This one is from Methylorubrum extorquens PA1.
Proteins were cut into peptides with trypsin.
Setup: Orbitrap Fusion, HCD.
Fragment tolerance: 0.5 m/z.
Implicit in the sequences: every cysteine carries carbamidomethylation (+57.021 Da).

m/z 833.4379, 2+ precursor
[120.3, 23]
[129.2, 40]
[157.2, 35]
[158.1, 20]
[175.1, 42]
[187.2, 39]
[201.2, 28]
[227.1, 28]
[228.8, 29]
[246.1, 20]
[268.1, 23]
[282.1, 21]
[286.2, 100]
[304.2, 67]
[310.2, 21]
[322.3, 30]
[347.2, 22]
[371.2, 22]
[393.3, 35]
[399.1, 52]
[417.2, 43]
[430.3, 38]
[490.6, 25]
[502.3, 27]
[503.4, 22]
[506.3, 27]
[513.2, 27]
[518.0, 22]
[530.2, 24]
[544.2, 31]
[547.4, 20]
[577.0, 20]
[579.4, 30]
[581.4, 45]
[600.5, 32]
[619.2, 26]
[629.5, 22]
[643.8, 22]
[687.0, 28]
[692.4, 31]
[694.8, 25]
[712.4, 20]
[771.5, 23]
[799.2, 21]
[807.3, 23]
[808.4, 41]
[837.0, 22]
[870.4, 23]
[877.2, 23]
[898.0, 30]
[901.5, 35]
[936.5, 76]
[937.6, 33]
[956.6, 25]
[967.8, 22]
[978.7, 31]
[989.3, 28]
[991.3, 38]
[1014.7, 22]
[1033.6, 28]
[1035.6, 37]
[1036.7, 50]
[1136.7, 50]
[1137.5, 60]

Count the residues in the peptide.
Peptide length = 15 residues.

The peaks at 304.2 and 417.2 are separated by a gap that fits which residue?
Gap: 113.0 | Match: leucine or isoleucine (L/I) | Residue mass: 113.1

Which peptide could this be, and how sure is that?
SDTLLTVEDLSVAFR
Confidence in the match: 99%
Runners-up: -

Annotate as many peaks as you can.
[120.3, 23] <F immonium>
[129.2, 40] <?>
[157.2, 35] <y1-H2O>
[158.1, 20] <?>
[175.1, 42] <a2 or y1>
[187.2, 39] <?>
[201.2, 28] <?>
[227.1, 28] <?>
[228.8, 29] <?>
[246.1, 20] <?>
[268.1, 23] <?>
[282.1, 21] <?>
[286.2, 100] <b3-H2O>
[304.2, 67] <b3>
[310.2, 21] <?>
[322.3, 30] <y2>
[347.2, 22] <?>
[371.2, 22] <?>
[393.3, 35] <y3>
[399.1, 52] <b4-H2O>
[417.2, 43] <b4>
[430.3, 38] <?>
[490.6, 25] <?>
[502.3, 27] <a5>
[503.4, 22] <?>
[506.3, 27] <?>
[513.2, 27] <?>
[518.0, 22] <?>
[530.2, 24] <b5>
[544.2, 31] <?>
[547.4, 20] <?>
[577.0, 20] <?>
[579.4, 30] <y5>
[581.4, 45] <?>
[600.5, 32] <?>
[619.2, 26] <?>
[629.5, 22] <?>
[643.8, 22] <?>
[687.0, 28] <?>
[692.4, 31] <y6>
[694.8, 25] <?>
[712.4, 20] <b7-H2O>
[771.5, 23] <?>
[799.2, 21] <?>
[807.3, 23] <?>
[808.4, 41] <?>
[837.0, 22] <?>
[870.4, 23] <?>
[877.2, 23] <?>
[898.0, 30] <?>
[901.5, 35] <?>
[936.5, 76] <y8>
[937.6, 33] <y8 M+1>
[956.6, 25] <b9-H2O>
[967.8, 22] <?>
[978.7, 31] <?>
[989.3, 28] <?>
[991.3, 38] <?>
[1014.7, 22] <?>
[1033.6, 28] <?>
[1035.6, 37] <y9>
[1036.7, 50] <?>
[1136.7, 50] <y10>
[1137.5, 60] <?>

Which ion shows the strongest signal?
The identity of the m/z 286.2 peak is b3-H2O: the first 3 residues (SDT), charge 1+ after loss of water.

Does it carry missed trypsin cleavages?
No missed sites.

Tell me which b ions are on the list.
b3, b4 and b5.

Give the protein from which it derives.
ABC transporter ATP-binding protein (KEC54_10585, A0AAX3WN63), residues 2 to 16 (other genes whose proteins hold it: 2).